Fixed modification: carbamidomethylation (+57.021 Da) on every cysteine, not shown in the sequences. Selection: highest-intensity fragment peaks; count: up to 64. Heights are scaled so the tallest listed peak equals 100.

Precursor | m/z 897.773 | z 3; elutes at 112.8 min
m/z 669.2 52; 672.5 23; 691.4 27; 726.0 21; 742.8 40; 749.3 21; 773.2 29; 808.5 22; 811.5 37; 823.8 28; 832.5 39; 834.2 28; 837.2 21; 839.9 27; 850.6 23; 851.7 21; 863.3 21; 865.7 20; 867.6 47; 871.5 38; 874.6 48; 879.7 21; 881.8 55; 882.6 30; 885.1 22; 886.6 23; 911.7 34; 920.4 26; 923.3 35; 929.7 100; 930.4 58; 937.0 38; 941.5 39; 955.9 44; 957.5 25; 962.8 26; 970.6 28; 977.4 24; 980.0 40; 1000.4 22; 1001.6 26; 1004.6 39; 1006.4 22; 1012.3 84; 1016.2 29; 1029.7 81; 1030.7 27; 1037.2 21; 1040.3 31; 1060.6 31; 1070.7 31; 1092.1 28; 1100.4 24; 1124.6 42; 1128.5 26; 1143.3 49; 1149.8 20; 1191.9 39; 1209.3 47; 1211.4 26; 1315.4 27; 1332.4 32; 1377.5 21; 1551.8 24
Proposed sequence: IMTM(+15.99)VDPNAAGVVTFQAFIDFMTR
Posterior probability: 50%
Alternatives: IM(+15.99)TMVDPNAAGVVTFQAFIDFMTR (confidence 40%)
Too few site-determining ions to place the modification firmly.
What each peak is (top candidate):
m/z 669.2 52 = y5; 672.5 23 = ?; 691.4 27 = ?; 726.0 21 = ?; 742.8 40 = ?; 749.3 21 = ?; 773.2 29 = ?; 808.5 22 = ?; 811.5 37 = ?; 823.8 28 = ?; 832.5 39 = ?; 834.2 28 = ?; 837.2 21 = ?; 839.9 27 = ?; 850.6 23 = ?; 851.7 21 = ?; 863.3 21 = ?; 865.7 20 = ?; 867.6 47 = ?; 871.5 38 = ?; 874.6 48 = ?; 879.7 21 = ?; 881.8 55 = b17²⁺; 882.6 30 = ?; 885.1 22 = ?; 886.6 23 = ?; 911.7 34 = ?; 920.4 26 = ?; 923.3 35 = ?; 929.7 100 = ?; 930.4 58 = ?; 937.0 38 = ?; 941.5 39 = ?; 955.9 44 = b18²⁺; 957.5 25 = ?; 962.8 26 = ?; 970.6 28 = ?; 977.4 24 = ?; 980.0 40 = ?; 1000.4 22 = y8; 1001.6 26 = ?; 1004.6 39 = ?; 1006.4 22 = ?; 1012.3 84 = b19²⁺; 1016.2 29 = ?; 1029.7 81 = ?; 1030.7 27 = ?; 1037.2 21 = ?; 1040.3 31 = ?; 1060.6 31 = b10 or b20-H2O²⁺; 1070.7 31 = ?; 1092.1 28 = ?; 1100.4 24 = y20²⁺ or b11-NH3; 1124.6 42 = ?; 1128.5 26 = y9; 1143.3 49 = b21²⁺; 1149.8 20 = ?; 1191.9 39 = ?; 1209.3 47 = ?; 1211.4 26 = ?; 1315.4 27 = ?; 1332.4 32 = ?; 1377.5 21 = ?; 1551.8 24 = ?

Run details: Protease: trypsin. These are CID spectra. Expect fragment mass errors of up to 0.5 m/z.